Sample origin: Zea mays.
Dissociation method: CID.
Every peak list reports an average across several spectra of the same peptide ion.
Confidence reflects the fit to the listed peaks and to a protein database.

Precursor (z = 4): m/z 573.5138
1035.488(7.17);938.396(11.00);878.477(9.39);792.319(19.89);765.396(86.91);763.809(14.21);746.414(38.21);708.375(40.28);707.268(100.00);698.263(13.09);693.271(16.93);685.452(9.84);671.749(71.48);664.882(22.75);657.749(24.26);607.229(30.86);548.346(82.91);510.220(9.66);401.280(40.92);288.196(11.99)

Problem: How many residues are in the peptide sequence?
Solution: The peptide has 20 residues.

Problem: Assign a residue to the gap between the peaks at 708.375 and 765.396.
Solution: A residue mass of 57.021, that of glycine (G), matches the observed gap of 57.021.

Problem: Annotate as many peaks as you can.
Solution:
288.196	y2 +IR
401.280	y3 +L
548.346	y4 +F
708.375	y5 +C(cam)
765.396	y6 +G
878.477	y7 +L
510.220	b5
938.396	b9
607.229	b11²⁺ +C(cam)D
671.749	b12²⁺ +E
707.268	b13²⁺ +A
763.809	b14²⁺ +L
792.319	b15²⁺ +G
698.263	b13-H2O²⁺

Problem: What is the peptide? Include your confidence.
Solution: VGTHN(deam)GSFHC(cam)DEALGC(cam)FLIR (0.99)

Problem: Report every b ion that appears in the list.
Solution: b5, b9, b11, b12, b13, b14 and b15.

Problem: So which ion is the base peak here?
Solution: m/z 707.268: b13²⁺, the first 13 residues (VGTHNGSFHCDEA), charge 2+.

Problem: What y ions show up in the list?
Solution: y2, y3, y4, y5, y6 and y7.

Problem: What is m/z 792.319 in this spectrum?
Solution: m/z 792.319 is due to b15²⁺, that is, the first 15 residues (VGTHNGSFHCDEALG), charge 2+.